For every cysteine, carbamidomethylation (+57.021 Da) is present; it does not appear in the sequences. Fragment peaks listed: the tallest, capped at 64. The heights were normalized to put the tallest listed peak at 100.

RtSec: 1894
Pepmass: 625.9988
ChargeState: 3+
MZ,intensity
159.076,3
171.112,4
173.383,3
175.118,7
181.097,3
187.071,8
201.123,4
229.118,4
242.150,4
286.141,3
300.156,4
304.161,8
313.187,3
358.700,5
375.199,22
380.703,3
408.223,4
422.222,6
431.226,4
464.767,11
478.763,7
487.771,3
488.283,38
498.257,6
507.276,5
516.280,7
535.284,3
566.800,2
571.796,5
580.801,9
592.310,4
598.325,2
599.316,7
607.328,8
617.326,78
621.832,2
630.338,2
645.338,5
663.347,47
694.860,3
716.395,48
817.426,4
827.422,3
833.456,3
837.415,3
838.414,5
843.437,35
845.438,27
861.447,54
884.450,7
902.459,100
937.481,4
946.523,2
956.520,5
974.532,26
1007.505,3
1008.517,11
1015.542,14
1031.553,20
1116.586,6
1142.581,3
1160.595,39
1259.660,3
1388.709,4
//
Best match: KGTTFGAPTLGEVELAER
Match probability: 99%
Modified residues: none | Formula: C82H134N22O28 | Error: +0.4 ppm | Protein: Glutamate-1-semialdehyde 2,1-aminomutase (hemL, A0A0D8FXG7) | Location: 88-105 | Species: Ferrimicrobium acidiphilum | Observed mass: 1874.975 Da | Residues whose order the peaks leave open: K1-F5
Fragment matches: 175.118 (y1), 304.161 (y2), 375.199 (y3), 488.283 (y4), 617.326 (y5), 716.395 (y6), 358.700 (y6^2+), 845.438 (y7), 902.459 (y8), 1015.542 (y9), 1116.586 (y10), 607.328 (y11^2+), 535.284 (b5), 592.310 (b6), 663.347 (b7), 380.703 (b8^2+), 861.447 (b9), 431.226 (b9^2+), 974.532 (b10), 487.771 (b10^2+), 1031.553 (b11), 516.280 (b11^2+), 1160.595 (b12), 580.801 (b12^2+), 1259.660 (b13), 630.338 (b13^2+), 1388.709 (b14), 694.860 (b14^2+), 599.316 (y5-H2O), 827.422 (y7-H2O), 884.450 (y8-H2O), 598.325 (y11-H2O^2+), 645.338 (b7-H2O), 843.437 (b9-H2O), 422.222 (b9-H2O^2+), 956.520 (b10-H2O), 478.763 (b10-H2O^2+), 507.276 (b11-H2O^2+), 1142.581 (b12-H2O), 571.796 (b12-H2O^2+), 833.456 (a9), 159.076 (int. GT), 171.112 (int. LG), 187.071 (int. GE), 201.123 (int. EV-CO), 229.118 (int. EV), 286.141 (int. GEV), 300.156 (int. LGE), 498.257 (int. PTLGE)

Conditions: Organism(s): Ferrimicrobium acidiphilum DSM 19497. Recorded for this sample: strain: DSM 19497; material: cells. Digestion: trypsin. Instrument = Orbitrap Fusion; fragmentation = HCD.